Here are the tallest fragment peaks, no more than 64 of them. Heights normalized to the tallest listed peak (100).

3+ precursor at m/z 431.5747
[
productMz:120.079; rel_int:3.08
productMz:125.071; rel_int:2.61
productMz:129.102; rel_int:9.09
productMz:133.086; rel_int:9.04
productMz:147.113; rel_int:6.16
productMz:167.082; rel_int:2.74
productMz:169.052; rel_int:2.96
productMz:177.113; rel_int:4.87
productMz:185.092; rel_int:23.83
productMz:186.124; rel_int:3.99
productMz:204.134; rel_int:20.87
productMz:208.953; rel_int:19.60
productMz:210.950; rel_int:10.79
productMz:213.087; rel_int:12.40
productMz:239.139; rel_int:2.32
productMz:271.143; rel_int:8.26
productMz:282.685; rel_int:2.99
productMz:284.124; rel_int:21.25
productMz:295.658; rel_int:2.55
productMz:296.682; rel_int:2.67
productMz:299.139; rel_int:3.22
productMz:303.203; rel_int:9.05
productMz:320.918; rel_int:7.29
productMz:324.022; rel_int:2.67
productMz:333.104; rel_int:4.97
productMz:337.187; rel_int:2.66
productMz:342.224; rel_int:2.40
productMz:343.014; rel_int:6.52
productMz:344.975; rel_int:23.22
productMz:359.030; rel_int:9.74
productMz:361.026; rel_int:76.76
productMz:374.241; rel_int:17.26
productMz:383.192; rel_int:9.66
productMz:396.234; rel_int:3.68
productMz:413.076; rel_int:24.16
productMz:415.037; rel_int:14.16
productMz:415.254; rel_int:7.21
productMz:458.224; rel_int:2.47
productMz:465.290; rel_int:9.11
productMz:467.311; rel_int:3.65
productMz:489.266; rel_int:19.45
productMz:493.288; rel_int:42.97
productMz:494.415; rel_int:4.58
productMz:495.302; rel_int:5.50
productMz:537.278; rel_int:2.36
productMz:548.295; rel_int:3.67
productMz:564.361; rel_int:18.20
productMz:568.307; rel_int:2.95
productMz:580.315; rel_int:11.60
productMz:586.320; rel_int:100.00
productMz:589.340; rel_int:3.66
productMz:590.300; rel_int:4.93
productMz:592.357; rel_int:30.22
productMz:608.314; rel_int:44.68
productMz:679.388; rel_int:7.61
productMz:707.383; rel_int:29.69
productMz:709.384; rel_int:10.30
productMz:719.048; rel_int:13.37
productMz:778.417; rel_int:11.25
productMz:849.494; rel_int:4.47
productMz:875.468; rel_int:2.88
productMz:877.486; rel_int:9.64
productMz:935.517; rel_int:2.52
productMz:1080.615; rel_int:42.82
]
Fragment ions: y(1)-H2O+ 129.102; y(1)+ 147.113; a(2)+ 185.092; y(2)-H2O+ 186.124; y(2)+ 204.134; b(2)+ 213.087; int PDA 284.124; b(6)-H2O++ 295.658; y(3)+ 303.203; y(4)+ 374.241; int AVPD 383.192; int PRAA 396.234; y(5)+ 489.266; int PPRAA 493.288; int PRAAV 495.302; b(5)+ 537.278; y(6)-H2O+ 568.307; y(6)+ 586.320; y(12)++ 589.340; b(6)-H2O+ 590.300; int PPRAAV 592.357; b(6)+ 608.314; a(7)+ 679.388; b(7)+ 707.383; y(11)+ 1080.615
What it could be:
1. DPPRAAVPDAVGK, probability 99%
Modifications: none; Molecular formula: C56H93N17O18; Precursor error: +10.7 ppm; Backbone bonds with an ion: 10 of 12; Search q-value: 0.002; Order taken from the database: P3-A5

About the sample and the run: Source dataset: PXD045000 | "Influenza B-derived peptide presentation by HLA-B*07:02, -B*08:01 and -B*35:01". The origin of the sample is Homo sapiens. Experimental condition: strain: C1R.B*35:01; material: B-lymphoblastoid cells; genotype: transfected with HLA-B*35:01; treatment: uninfected; extract: HLA class I peptides immunopurified with W6/32 antibody; fraction: pool 8. No digest: the peptides were measured without adding a protease. Acquisition instrument: Q Exactive.